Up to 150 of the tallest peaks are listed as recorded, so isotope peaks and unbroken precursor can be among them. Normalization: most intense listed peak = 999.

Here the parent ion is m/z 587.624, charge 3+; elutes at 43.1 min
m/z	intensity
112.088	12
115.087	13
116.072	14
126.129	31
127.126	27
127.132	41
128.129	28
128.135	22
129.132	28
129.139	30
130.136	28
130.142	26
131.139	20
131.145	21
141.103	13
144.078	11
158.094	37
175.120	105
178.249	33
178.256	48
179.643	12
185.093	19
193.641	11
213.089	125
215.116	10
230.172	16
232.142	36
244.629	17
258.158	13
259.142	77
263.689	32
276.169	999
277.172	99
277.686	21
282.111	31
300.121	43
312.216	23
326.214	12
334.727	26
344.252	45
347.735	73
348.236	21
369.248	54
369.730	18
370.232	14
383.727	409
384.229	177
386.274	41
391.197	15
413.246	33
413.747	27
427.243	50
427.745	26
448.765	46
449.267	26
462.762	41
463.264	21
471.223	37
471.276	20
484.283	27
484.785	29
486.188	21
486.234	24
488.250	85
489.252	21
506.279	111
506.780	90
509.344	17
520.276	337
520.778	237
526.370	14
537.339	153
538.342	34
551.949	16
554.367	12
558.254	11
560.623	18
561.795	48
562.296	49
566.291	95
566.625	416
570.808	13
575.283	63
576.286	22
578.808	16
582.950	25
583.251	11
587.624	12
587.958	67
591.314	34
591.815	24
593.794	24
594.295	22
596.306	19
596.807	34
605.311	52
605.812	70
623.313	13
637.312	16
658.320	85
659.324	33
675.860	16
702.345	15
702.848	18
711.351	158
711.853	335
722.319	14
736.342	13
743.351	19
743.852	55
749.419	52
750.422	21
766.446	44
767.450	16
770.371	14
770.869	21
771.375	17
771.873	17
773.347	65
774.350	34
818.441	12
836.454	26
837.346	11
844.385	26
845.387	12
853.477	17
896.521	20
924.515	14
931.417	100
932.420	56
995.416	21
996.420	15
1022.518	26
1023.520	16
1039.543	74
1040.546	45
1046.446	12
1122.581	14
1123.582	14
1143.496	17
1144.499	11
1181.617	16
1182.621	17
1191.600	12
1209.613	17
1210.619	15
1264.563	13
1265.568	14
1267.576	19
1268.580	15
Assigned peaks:
276.17 y2+
383.73 b5++
520.28 b8++
520.78 b8++ 13C
384.23 b5++ 13C
537.34 b3-NH3+
213.09 int(PD)
175.12 y1+
931.42 y9-CH4SO+
277.17 y2+ 13C
566.29 precursor-CH4SO+++
658.32 y6-CH4SO+
488.25 y4+
259.14 y2-NH3+
1039.54 b8+
773.35 y7-CH4SO+
575.28 y5+
932.42 y9-CH4SO+ 13C
749.42 b5-NH3+
427.24 b6++
1040.55 b8+ 13C
766.45 b5+
300.12 int(PDS)
386.27 b1+
127.13 tag reporter
462.76 b7++
158.09 y1-NH3+
471.22 y4-NH3+
774.35 y7-CH4SO+ 13C
538.34 b3-NH3+ 13C
659.32 y6-CH4SO+ 13C
126.13 tag reporter
282.11 int(PDS-H2O)
129.14 tag reporter
129.13 tag reporter
130.14 tag reporter
128.13 tag reporter
127.13 tag reporter
1022.52 b8-NH3+
836.45 b6-NH3+
130.14 tag reporter
844.39 y8-CH4SO+
427.75 b6++ 13C
593.79 b9++
128.14 tag reporter
576.29 y5+ 13C
594.30 b9++ 13C
463.26 b7++ 13C
489.25 y4+ 13C
131.15 tag reporter
750.42 b5-NH3+ 13C
995.42 y9+
277.69 b3++
486.19 int(PDSAD)
896.52 a7+
131.14 tag reporter
185.09 int(SP)
743.35 b12++
244.63 y4++
1143.50 y11-CH4SO+
853.48 b6+
1209.61 b10-CH4SO+
637.31 b10++
1023.52 b8-NH3+ 13C
230.17 tag ion
767.45 b5+ 13C
1210.62 b10-CH4SO+ 13C
996.42 y9+ 13C
391.20 y3+
1122.58 b9-CH4SO+
526.37 a3+
722.32 y6+
1123.58 b9-CH4SO+ 13C
924.52 b7+
258.16 y2-H2O+
326.21 b4++
1046.45 y10-CH4SO+
554.37 b3+
845.39 y8-CH4SO+ 13C
587.62 precursor+++
112.09 R-NH3 immonium
193.64 b1++
558.25 y5-NH3+
1144.50 y11-CH4SO+ 13C
837.35 y7+
Peptide call: (+229.16)-RPAPDSADM(+15.99)SPDTR (prob. 0.99)
Formula: C68[13C]4H118N21[15N]O27S
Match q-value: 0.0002
Source protein: Uncharacterized protein (Dhaf_3277, B8G2E5)
Residues: 419-432
Protein's organism: Desulfitobacterium hafniense

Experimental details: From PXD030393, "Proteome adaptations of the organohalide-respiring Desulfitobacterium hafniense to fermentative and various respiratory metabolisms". Sample from Desulfitobacterium hafniense DCB-2. The sample: strain: DCB-2; material: cells; extract: OFF-Gel peptide fraction; fraction: 02. Cleavage enzyme: trypsin. Data were collected with HCD fragmentation on Orbitrap Fusion Lumos.